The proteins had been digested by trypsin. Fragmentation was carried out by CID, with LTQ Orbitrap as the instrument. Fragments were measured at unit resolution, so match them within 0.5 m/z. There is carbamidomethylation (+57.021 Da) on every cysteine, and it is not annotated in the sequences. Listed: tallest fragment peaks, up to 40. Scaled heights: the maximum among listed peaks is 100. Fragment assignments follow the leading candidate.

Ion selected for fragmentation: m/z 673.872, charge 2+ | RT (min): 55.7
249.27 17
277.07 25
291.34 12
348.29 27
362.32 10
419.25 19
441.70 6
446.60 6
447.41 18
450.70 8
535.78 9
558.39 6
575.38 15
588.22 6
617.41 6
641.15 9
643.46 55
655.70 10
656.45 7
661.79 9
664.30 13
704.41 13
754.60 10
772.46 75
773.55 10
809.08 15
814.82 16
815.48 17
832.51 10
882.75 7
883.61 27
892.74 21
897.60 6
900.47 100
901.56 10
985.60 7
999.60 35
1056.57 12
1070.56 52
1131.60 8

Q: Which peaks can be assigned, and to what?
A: y3 +SGK at 291.34 | y4 +A at 362.32 | y7 +PLA at 643.46 | y8 +E at 772.46 | y9 +Q at 900.47 | y9 2+ at 450.70 | y10 +V at 999.60 | y11 +A at 1070.56 | y11 2+ at 535.78 | y12 2+ +Y at 617.41 | b2 +LY at 277.07 | b3 +A at 348.29 | b4 +V at 447.41 | b5 +Q at 575.38 | b6 +E at 704.41 | b9 +PLA at 985.60 | b10 +A at 1056.57 | y9-H2O at 882.75 | y9-H2O 2+ at 441.70 | b5-NH3 at 558.39 | b8-NH3 at 897.60 | a2 at 249.27 | a4 at 419.25 | y8 13C at 773.55 | y9 13C at 901.56

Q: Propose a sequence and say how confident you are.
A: LYAVQEPLAASGK
How sure: 99%

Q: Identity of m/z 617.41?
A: At m/z 617.41: y12 2+, corresponding to the last 12 residues (YAVQEPLAASGK), charge 2+.